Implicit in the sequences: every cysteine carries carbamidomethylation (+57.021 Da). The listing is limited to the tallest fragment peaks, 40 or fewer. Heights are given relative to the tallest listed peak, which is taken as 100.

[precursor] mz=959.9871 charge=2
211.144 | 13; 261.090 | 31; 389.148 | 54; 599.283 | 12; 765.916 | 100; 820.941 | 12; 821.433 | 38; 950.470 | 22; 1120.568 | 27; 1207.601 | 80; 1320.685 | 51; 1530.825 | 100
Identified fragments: 950.470 (y8); 1120.568 (y10); 1207.601 (y11); 1320.685 (y12); 1530.825 (y14); 765.916 (y14++); 261.090 (b2); 389.148 (b3); 599.283 (b5); 820.941 (y15-H2O++); 821.433 (y15-NH3++); 211.144 (internal PI)
Leading candidate: MEQPIISGIAFNRDEAK (0.90)
Explained intensity: 100%
Bonds covered: 6 of 16
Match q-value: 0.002
From protein: Aspartate kinase (PP_4473, Q88EI9)
Residues: 248-264
Taxon: Pseudomonas putida
Specificity: one end was not made by the enzyme
Residues the ladder does not order: M1-E2, P4-I5, G8-I9, A10-K17

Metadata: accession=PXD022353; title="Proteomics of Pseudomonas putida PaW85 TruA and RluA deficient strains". The sample under study is from Pseudomonas putida KT2440. Recorded for this sample: strain: PaW85 (KT2440 isogenic); material: whole cells; genotype: truA deletion; medium: M9 glucose + casamino acids; time: mid-log phase. The proteins were cleaved with trypsin. Note that the instrument was LTQ Orbitrap XL.